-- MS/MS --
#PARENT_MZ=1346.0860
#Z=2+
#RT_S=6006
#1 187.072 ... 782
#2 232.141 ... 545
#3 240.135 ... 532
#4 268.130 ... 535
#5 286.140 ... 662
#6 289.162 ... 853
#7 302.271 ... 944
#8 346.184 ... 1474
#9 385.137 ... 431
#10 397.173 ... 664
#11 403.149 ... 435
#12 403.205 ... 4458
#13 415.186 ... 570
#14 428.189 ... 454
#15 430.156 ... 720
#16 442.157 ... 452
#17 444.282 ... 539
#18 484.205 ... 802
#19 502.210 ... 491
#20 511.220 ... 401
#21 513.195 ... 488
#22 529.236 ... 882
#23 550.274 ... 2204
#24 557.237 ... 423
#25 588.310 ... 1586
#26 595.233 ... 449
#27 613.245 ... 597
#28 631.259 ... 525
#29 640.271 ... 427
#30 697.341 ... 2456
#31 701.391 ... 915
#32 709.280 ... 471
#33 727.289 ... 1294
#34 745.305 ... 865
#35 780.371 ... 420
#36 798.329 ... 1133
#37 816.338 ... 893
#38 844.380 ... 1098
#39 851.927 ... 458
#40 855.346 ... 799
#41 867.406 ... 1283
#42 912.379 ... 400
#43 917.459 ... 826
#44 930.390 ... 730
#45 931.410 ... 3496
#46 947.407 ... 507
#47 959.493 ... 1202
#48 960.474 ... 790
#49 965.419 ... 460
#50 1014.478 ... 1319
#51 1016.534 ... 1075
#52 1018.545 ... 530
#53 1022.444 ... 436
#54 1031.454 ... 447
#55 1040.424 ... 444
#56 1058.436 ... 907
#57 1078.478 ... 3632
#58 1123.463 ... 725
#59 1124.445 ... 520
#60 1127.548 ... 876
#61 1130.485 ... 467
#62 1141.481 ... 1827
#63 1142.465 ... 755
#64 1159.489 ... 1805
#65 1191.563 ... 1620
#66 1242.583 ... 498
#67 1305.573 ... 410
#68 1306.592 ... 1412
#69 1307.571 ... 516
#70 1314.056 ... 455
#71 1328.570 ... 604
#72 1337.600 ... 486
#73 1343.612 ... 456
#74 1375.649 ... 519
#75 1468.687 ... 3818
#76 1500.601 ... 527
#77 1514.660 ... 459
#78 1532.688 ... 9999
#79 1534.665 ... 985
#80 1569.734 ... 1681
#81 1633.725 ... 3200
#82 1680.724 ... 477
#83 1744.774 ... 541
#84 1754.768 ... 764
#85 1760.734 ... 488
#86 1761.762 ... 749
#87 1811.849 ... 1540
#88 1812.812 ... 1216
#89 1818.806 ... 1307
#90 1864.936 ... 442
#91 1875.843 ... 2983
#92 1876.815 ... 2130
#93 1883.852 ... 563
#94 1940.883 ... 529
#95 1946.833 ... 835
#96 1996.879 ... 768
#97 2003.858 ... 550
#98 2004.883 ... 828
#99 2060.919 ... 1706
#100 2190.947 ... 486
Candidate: EGVESEGGAGGQTPEDIFSM[+15.9949]FFGGGGR [firm, 99%]
Formula: C114H167N31O43S | Calculated monoisotopic mass: 2690.1555 Da | Mass error: +0.7 ppm | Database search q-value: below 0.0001 | Observed mass: 2690.157 Da
Fragment annotation:
b2: 187.072
y2: 232.141
b3-H2O: 268.130
b3: 286.140
y3: 289.162
y4: 346.184
b4-H2O: 397.173
int. ESEG: 403.149
y5: 403.205
b4: 415.186
b5-H2O: 484.205
b5: 502.210
y6: 550.274
b6-H2O: 613.245
b6: 631.259
y7: 697.341
b8-H2O: 727.289
b8: 745.305
b9-H2O: 798.329
b9: 816.338
y8: 844.380
b10-H2O: 855.346
y9-CH4SO: 867.406
b11-H2O: 912.379
b11: 930.390
y9: 931.410
y19-NH3++: 965.419
y10-CH4SO: 1014.478
y21-NH3++: 1022.444
b12-H2O: 1040.424
b12: 1058.436
y10: 1078.478
y23-NH3++: 1130.485
b13-H2O: 1141.481
b13-NH3: 1142.465
b13: 1159.489
y11: 1191.563
y12-CH4SO: 1242.583
y12: 1306.592
y14-CH4SO: 1468.687
b16: 1500.601
y14-H2O: 1514.660
y14: 1532.688
y15-CH4SO: 1569.734
y15: 1633.725
y16-NH3: 1744.774
y17: 1818.806
y18: 1875.843
y21: 2060.919

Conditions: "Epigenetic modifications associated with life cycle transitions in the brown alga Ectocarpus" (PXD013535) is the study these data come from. In terms of species, the sample is from Ectocarpus siliculosus. Experimental condition: strain: Ec32; material: histones from isolated nuclei; extract: acid-extracted histones, SDS-PAGE gel band, protease digest. The digestion used trypsin. Spectra were recorded on Q Exactive HF-X using HCD fragmentation.